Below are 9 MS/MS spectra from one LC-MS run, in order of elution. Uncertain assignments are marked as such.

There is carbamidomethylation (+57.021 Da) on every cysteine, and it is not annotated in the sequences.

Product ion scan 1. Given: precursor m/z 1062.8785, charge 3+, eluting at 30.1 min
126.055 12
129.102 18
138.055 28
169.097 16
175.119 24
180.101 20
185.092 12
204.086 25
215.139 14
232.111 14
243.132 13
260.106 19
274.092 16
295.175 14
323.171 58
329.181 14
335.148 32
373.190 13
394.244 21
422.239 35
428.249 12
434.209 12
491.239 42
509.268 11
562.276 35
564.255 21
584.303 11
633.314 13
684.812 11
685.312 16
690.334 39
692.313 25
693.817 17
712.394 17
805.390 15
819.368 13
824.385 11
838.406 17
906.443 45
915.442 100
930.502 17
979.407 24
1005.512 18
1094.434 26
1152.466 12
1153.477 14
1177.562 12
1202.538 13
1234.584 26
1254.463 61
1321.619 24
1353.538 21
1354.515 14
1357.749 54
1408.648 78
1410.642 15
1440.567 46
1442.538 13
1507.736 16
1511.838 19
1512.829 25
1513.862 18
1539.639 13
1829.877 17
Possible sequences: {"VATGVFAKPSLSAQPGPAVSSGGDVTLQCQTR": "90%"}
What each peak is:
126.055 12 ?
129.102 18 ?
138.055 28 ?
169.097 16 ?
175.119 24 y1
180.101 20 ?
185.092 12 ?
204.086 25 ?
215.139 14 ?
232.111 14 ?
243.132 13 ?
260.106 19 ?
274.092 16 ?
295.175 14 ?
323.171 58 internal PGPA
329.181 14 b4
335.148 32 ?
373.190 13 ?
394.244 21 ?
422.239 35 internal PGPAV
428.249 12 b5
434.209 12 ?
491.239 42 ?
509.268 11 internal PGPAVS
562.276 35 ?
564.255 21 y4
584.303 11 internal PSLSAQ
633.314 13 ?
684.812 11 ?
685.312 16 ?
690.334 39 ?
692.313 25 y5
693.817 17 ?
712.394 17 ?
805.390 15 y6
819.368 13 ?
824.385 11 ?
838.406 17 y16^2
906.443 45 y7
915.442 100 y18^2
930.502 17 ?
979.407 24 ?
1005.512 18 y8
1094.434 26 ?
1152.466 12 ?
1153.477 14 ?
1177.562 12 y10
1202.538 13 ?
1234.584 26 y11
1254.463 61 ?
1321.619 24 y12
1353.538 21 ?
1354.515 14 ?
1357.749 54 b14
1408.648 78 y13
1410.642 15 ?
1440.567 46 ?
1442.538 13 ?
1507.736 16 ?
1511.838 19 ?
1512.829 25 ?
1513.862 18 ?
1539.639 13 ?
1829.877 17 y18
Likely interfering peptide: LM[Oxidation]DNQNKDQVTTLEVSVCDCEGAAGVCR/3 at m/z 1062.47, with 335.148 y2 | 491.239 y4 | 562.276 y5 | 633.314 y6 | 690.334 y7 | 979.407 y9 | 1094.434 y10 | 1202.538 b10 | 1254.463 y11 | 1353.538 y12 | 1440.567 y13 | 1539.639 y14

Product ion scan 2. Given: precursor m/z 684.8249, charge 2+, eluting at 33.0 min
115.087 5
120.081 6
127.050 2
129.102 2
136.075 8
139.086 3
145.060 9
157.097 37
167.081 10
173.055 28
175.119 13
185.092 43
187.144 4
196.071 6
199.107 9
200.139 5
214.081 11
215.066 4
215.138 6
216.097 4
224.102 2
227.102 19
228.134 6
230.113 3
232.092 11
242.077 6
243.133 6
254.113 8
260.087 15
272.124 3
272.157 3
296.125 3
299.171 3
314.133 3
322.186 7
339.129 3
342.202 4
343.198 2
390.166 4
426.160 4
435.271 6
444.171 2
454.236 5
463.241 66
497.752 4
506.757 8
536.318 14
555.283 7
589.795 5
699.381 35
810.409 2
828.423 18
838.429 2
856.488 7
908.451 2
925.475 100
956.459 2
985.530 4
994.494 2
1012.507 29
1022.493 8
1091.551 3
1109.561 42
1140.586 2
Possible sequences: {"DGSPSPEYTLFR": "99%"}
What each peak is:
115.087 5 ?
120.081 6 immonium F
127.050 2 ?
129.102 2 ?
136.075 8 immonium Y
139.086 3 ?
145.060 9 a2
157.097 37 internal SP-CO
167.081 10 internal SP-H2O
173.055 28 b2
175.119 13 y1
185.092 43 internal SP
187.144 4 internal TL-CO
196.071 6 ?
199.107 9 internal PE-CO
200.139 5 ?
214.081 11 ?
215.066 4 ?
215.138 6 internal TL
216.097 4 ?
224.102 2 ?
227.102 19 internal PE
228.134 6 ?
230.113 3 ?
232.092 11 a3
242.077 6 b3-H2O
243.133 6 ?
254.113 8 internal SPS-H2O
260.087 15 b3
272.124 3 internal SPS
272.157 3 ?
296.125 3 internal SPE-H2O
299.171 3 ?
314.133 3 internal SPE
322.186 7 y2
339.129 3 b4-H2O
342.202 4 ?
343.198 2 ?
390.166 4 internal PEY
426.160 4 b5-H2O
435.271 6 y3
444.171 2 b5
454.236 5 y7-H2O^2
463.241 66 y7^2
497.752 4 y8-H2O^2
506.757 8 y8^2
536.318 14 y4
555.283 7 y9^2
589.795 5 y10-H2O^2
699.381 35 y5
810.409 2 y6-H2O
828.423 18 y6
838.429 2 ?
856.488 7 ?
908.451 2 y7-NH3
925.475 100 y7
956.459 2 ?
985.530 4 ?
994.494 2 y8-H2O
1012.507 29 y8
1022.493 8 ?
1091.551 3 y9-H2O
1109.561 42 y9
1140.586 2 ?

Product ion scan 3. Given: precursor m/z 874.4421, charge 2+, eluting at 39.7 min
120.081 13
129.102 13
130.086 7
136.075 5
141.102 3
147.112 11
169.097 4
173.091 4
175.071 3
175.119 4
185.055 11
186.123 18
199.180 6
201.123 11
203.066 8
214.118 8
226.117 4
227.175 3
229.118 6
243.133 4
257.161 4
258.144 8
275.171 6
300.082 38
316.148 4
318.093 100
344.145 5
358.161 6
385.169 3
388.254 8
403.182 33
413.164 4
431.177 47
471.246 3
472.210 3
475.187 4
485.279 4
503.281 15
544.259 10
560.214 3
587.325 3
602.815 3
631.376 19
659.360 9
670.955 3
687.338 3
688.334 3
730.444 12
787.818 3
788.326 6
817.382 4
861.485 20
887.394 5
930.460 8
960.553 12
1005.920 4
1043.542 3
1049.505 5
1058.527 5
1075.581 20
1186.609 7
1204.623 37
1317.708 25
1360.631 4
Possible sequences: {"DSDIIEDVMVKDLQK": "99%"}
What each peak is:
120.081 13 ?
129.102 13 y1-H2O
130.086 7 y1-NH3
136.075 5 ?
141.102 3 ?
147.112 11 y1
169.097 4 ?
173.091 4 ?
175.071 3 a2
175.119 4 ?
185.055 11 b2-H2O
186.123 18 ?
199.180 6 internal II-CO
201.123 11 internal DI-CO
203.066 8 b2
214.118 8 ?
226.117 4 ?
227.175 3 internal II
229.118 6 internal DI
243.133 4 internal IE
257.161 4 y2-H2O
258.144 8 y2-NH3
275.171 6 y2
300.082 38 b3-H2O
316.148 4 internal SDI
318.093 100 b3
344.145 5 internal EDV
358.161 6 internal IED
385.169 3 ?
388.254 8 y3
403.182 33 a4
413.164 4 b4-H2O
431.177 47 b4
471.246 3 internal DIIE
472.210 3 ?
475.187 4 internal EDVM
485.279 4 ?
503.281 15 y4
544.259 10 b5
560.214 3 ?
587.325 3 ?
602.815 3 y10^2
631.376 19 y5
659.360 9 y11^2
670.955 3 ?
687.338 3 ?
688.334 3 ?
730.444 12 y6
787.818 3 ?
788.326 6 b7
817.382 4 ?
861.485 20 y7
887.394 5 b8
930.460 8 ?
960.553 12 y8
1005.920 4 ?
1043.542 3 ?
1049.505 5 ?
1058.527 5 ?
1075.581 20 y9
1186.609 7 y10-H2O
1204.623 37 y10
1317.708 25 y11
1360.631 4 b12

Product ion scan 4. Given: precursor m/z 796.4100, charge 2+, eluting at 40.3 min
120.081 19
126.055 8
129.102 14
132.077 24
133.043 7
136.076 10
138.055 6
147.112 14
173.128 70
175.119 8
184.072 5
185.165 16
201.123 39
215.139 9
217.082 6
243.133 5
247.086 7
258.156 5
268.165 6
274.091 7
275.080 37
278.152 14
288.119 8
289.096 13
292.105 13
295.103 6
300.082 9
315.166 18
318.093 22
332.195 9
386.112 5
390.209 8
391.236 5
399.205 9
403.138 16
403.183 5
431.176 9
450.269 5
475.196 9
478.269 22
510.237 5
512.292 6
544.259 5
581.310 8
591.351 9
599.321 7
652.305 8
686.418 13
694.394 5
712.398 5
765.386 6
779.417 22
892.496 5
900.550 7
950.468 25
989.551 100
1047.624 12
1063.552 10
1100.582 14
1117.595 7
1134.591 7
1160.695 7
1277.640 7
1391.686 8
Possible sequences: {"TVNCQPLGMISLMK": "90%"}
What each peak is:
120.081 19 ?
126.055 8 ?
129.102 14 y1-H2O
132.077 24 ?
133.043 7 immonium C(cam)
136.076 10 ?
138.055 6 ?
147.112 14 y1
173.128 70 a2
175.119 8 ?
184.072 5 ?
185.165 16 ?
201.123 39 b2
215.139 9 ?
217.082 6 ?
243.133 5 ?
247.086 7 internal NC-CO
258.156 5 ?
268.165 6 internal PLG
274.091 7 ?
275.080 37 internal NC
278.152 14 y2
288.119 8 ?
289.096 13 internal CQ
292.105 13 ?
295.103 6 ?
300.082 9 ?
315.166 18 b3
318.093 22 ?
332.195 9 ?
386.112 5 ?
390.209 8 y7^2
391.236 5 y3
399.205 9 internal PLGM
403.138 16 internal NCQ
403.183 5 ?
431.176 9 ?
450.269 5 ?
475.196 9 b4
478.269 22 y4
510.237 5 ?
512.292 6 internal PLGMI
544.259 5 ?
581.310 8 ?
591.351 9 y5
599.321 7 internal PLGMIS
652.305 8 ?
686.418 13 ?
694.394 5 ?
712.398 5 ?
765.386 6 ?
779.417 22 y7
892.496 5 y8
900.550 7 ?
950.468 25 ?
989.551 100 y9
1047.624 12 ?
1063.552 10 ?
1100.582 14 y10-NH3
1117.595 7 ?
1134.591 7 ?
1160.695 7 ?
1277.640 7 y11
1391.686 8 y12

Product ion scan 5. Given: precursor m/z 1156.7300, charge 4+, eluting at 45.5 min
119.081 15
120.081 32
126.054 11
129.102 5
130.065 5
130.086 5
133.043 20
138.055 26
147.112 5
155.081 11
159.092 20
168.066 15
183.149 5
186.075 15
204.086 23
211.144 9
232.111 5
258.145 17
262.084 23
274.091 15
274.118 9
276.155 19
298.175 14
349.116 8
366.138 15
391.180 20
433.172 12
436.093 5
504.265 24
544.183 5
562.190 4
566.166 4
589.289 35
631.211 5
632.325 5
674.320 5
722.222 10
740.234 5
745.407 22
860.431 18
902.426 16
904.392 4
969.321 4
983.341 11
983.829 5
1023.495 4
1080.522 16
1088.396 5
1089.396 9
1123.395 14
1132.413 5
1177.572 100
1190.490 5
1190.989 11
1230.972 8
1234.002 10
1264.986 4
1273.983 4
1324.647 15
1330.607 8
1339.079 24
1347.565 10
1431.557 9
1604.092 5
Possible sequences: {"[Acetyl]-TCSGCSSPDNGGCSQLCVPLSPVSWECDCFPGYDLQLDEK": "90%"}
What each peak is:
119.081 15 ?
120.081 32 immonium F
126.054 11 ?
129.102 5 y1-H2O
130.065 5 ?
130.086 5 y1-NH3
133.043 20 immonium C(cam)
138.055 26 ?
147.112 5 y1
155.081 11 internal PG
159.092 20 immonium W
168.066 15 ?
183.149 5 internal PL-CO
186.075 15 ?
204.086 23 ?
211.144 9 internal PL
232.111 5 ?
258.145 17 y2-H2O
262.084 23 ?
274.091 15 ?
274.118 9 internal SW
276.155 19 y2
298.175 14 internal PLS
349.116 8 ?
366.138 15 ?
391.180 20 y3
433.172 12 internal PGYD
436.093 5 internal CDC
504.265 24 y4
544.183 5 ?
562.190 4 ?
566.166 4 ?
589.289 35 y10^2
631.211 5 ?
632.325 5 y5
674.320 5 ?
722.222 10 ?
740.234 5 ?
745.407 22 y6
860.431 18 y7
902.426 16 ?
904.392 4 ?
969.321 4 ?
983.341 11 ?
983.829 5 ?
1023.495 4 y8
1080.522 16 y9
1088.396 5 ?
1089.396 9 ?
1123.395 14 ?
1132.413 5 ?
1177.572 100 y10
1190.490 5 ?
1190.989 11 ?
1230.972 8 ?
1234.002 10 ?
1264.986 4 ?
1273.983 4 ?
1324.647 15 y11
1330.607 8 ?
1339.079 24 ?
1347.565 10 ?
1431.557 9 ?
1604.092 5 ?

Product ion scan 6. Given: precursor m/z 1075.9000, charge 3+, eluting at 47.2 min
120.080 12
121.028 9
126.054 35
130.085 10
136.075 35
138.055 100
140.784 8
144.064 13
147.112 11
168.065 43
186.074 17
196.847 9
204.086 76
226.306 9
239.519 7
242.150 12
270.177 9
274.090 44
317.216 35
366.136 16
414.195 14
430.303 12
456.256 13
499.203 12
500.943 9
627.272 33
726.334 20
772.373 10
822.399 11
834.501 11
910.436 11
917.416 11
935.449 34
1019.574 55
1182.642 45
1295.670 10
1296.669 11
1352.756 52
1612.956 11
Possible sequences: {"LDGQISSAYPSQEGQVLVGIYGQYQLLGIK as its M+1 isotope": "90%"}
What each peak is:
120.080 12 ?
121.028 9 ?
126.054 35 ?
130.085 10 y1-NH3
136.075 35 immonium Y
138.055 100 ?
140.784 8 ?
144.064 13 ?
147.112 11 y1
168.065 43 ?
186.074 17 ?
196.847 9 ?
204.086 76 ?
226.306 9 ?
239.519 7 ?
242.150 12 ?
270.177 9 internal LVG
274.090 44 ?
317.216 35 y3
366.136 16 ?
414.195 14 b4
430.303 12 y4
456.256 13 ?
499.203 12 ?
500.943 9 ?
627.272 33 internal PSQEGQ
726.334 20 ?
772.373 10 b8
822.399 11 ?
834.501 11 y7
910.436 11 ?
917.416 11 b9-H2O
935.449 34 b9
1019.574 55 y9
1182.642 45 y10
1295.670 10 ?
1296.669 11 ?
1352.756 52 y12
1612.956 11 ?

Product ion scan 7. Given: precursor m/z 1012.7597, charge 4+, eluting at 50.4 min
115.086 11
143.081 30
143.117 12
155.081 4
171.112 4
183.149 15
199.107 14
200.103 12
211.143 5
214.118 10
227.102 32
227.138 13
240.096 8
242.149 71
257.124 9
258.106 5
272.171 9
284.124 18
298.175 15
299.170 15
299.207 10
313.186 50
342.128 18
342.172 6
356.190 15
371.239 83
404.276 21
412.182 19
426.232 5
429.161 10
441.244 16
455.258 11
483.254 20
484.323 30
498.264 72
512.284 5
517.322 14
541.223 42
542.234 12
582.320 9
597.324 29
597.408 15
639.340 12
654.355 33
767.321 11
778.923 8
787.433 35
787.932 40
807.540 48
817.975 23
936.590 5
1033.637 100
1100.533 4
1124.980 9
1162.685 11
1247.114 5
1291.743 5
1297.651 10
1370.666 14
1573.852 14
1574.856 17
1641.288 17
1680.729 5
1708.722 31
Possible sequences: {"[Carbamyl]-VVAQGVGIPEDSIFTMADRGECVPGEQEPEPILIPRV": "90%"}
What each peak is:
115.086 11 a1
143.081 30 b1
143.117 12 internal VA-CO
155.081 4 internal PG
171.112 4 internal VA
183.149 15 internal IP-CO
199.107 14 internal PE-CO
200.103 12 internal AQ
211.143 5 internal IP
214.118 10 internal GVG
227.102 32 internal PE
227.138 13 ?
240.096 8 internal EQ-H2O
242.149 71 b2
257.124 9 internal AQG
258.106 5 internal EQ
272.171 9 ?
284.124 18 internal PGE
298.175 15 ?
299.170 15 internal VAQ
299.207 10 y5^2
313.186 50 b3
342.128 18 internal PED
342.172 6 ?
356.190 15 internal VAQG
371.239 83 y3
404.276 21 y7^2
412.182 19 internal PGEQ
426.232 5 ?
429.161 10 internal PEDS
441.244 16 b4
455.258 11 ?
483.254 20 ?
484.323 30 y4
498.264 72 b5
512.284 5 ?
517.322 14 y9^2
541.223 42 internal PGEQE
542.234 12 ?
582.320 9 ?
597.324 29 ?
597.408 15 y5
639.340 12 ?
654.355 33 b7
767.321 11 ?
778.923 8 y14-NH3^2
787.433 35 y14^2
787.932 40 y14^2 iso1
807.540 48 y7
817.975 23 ?
936.590 5 y8
1033.637 100 y9
1100.533 4 ?
1124.980 9 ?
1162.685 11 y10
1247.114 5 ?
1291.743 5 ?
1297.651 10 ?
1370.666 14 y24^2
1573.852 14 y14
1574.856 17 y14 iso1
1641.288 17 y29^2
1680.729 5 ?
1708.722 31 ?

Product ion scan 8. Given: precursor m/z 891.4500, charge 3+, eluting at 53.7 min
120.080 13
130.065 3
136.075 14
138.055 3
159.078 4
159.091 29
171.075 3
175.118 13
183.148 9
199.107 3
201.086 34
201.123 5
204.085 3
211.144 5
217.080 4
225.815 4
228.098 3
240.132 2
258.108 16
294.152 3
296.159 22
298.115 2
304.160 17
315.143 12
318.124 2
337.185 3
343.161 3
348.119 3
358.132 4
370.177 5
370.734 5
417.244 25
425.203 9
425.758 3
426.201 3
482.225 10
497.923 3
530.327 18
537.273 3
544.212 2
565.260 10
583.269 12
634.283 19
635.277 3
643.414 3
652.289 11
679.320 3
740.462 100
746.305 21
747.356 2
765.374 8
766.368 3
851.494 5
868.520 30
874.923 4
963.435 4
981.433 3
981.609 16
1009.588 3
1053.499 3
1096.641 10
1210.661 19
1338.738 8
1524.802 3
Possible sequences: {"Q[Deamidated]IAEGTSISEMWQNDLQPLLIER": "55%", "QIAEGTSISEMWQNDLQPLLIER as its M+1 isotope": "40%"}
What each peak is (best match):
120.080 13 ?
130.065 3 ?
136.075 14 ?
138.055 3 ?
159.078 4 ?
159.091 29 immonium W
171.075 3 ?
175.118 13 y1
183.148 9 internal PL-CO
199.107 3 ?
201.086 34 internal AE
201.123 5 internal SI
204.085 3 ?
211.144 5 internal PL
217.080 4 internal SE
225.815 4 ?
228.098 3 ?
240.132 2 ?
258.108 16 internal AEG
294.152 3 ?
296.159 22 b3-H2O
298.115 2 ?
304.160 17 y2
315.143 12 internal WQ
318.124 2 internal MW
337.185 3 ?
343.161 3 internal NDL
348.119 3 internal SEM
358.132 4 internal QND
370.177 5 ?
370.734 5 y6^2
417.244 25 y3
425.203 9 b4-H2O
425.758 3 y7-H2O^2
426.201 3 ?
482.225 10 b5-H2O
497.923 3 ?
530.327 18 y4
537.273 3 ?
544.212 2 internal WQND
565.260 10 ?
583.269 12 b6-H2O
634.283 19 ?
635.277 3 ?
643.414 3 y5
652.289 11 ?
679.320 3 ?
740.462 100 y6
746.305 21 ?
747.356 2 ?
765.374 8 ?
766.368 3 ?
851.494 5 y7-NH3
868.520 30 y7
874.923 4 ?
963.435 4 ?
981.433 3 ?
981.609 16 y8
1009.588 3 ?
1053.499 3 ?
1096.641 10 y9
1210.661 19 y10
1338.738 8 y11
1524.802 3 y12

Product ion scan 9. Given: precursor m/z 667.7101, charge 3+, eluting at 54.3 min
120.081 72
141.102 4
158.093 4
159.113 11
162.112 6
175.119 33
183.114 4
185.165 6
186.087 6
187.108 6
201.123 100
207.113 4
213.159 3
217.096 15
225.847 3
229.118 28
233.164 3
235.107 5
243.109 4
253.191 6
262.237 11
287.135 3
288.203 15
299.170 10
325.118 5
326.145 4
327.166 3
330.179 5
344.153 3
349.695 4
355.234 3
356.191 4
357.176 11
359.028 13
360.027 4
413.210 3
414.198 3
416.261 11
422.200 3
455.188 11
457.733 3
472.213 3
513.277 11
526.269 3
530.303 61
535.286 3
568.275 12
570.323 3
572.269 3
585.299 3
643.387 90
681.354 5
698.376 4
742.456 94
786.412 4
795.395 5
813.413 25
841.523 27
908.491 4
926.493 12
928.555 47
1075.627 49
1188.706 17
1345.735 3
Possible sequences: {"DIQGTGQLLFSVVINQLR": "99%"}
What each peak is:
120.081 72 immonium F
141.102 4 ?
158.093 4 y1-NH3
159.113 11 internal SV-CO
162.112 6 ?
175.119 33 y1
183.114 4 ?
185.165 6 internal VI-CO
186.087 6 internal QG
187.108 6 internal SV
201.123 100 a2
207.113 4 internal FS-CO
213.159 3 internal VI
217.096 15 internal FS-H2O
225.847 3 ?
229.118 28 b2
233.164 3 ?
235.107 5 internal FS
243.109 4 internal NQ
253.191 6 ?
262.237 11 ?
287.135 3 internal QGT
288.203 15 y2
299.170 10 internal IQG
325.118 5 ?
326.145 4 ?
327.166 3 ?
330.179 5 ?
344.153 3 internal QGTG
349.695 4 ?
355.234 3 internal QLL
356.191 4 internal INQ
357.176 11 b3
359.028 13 ?
360.027 4 ?
413.210 3 ?
414.198 3 b4
416.261 11 y3
422.200 3 ?
455.188 11 ?
457.733 3 ?
472.213 3 ?
513.277 11 y4-NH3
526.269 3 ?
530.303 61 y4
535.286 3 ?
568.275 12 ?
570.323 3 ?
572.269 3 b6
585.299 3 ?
643.387 90 y5
681.354 5 ?
698.376 4 ?
742.456 94 y6
786.412 4 ?
795.395 5 b8-H2O
813.413 25 b8
841.523 27 y7
908.491 4 ?
926.493 12 b9
928.555 47 y8
1075.627 49 y9
1188.706 17 y10
1345.735 3 ?

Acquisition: The sample was sourced from Homo sapiens. Conditions of this sample: material: urine; clinical group: healthy; extract: protein fraction (ultrafiltration retentate, digested); fraction: fraction 3-5; method: LC-MS/MS, Q Exactive. Peptide fragmentation: HCD.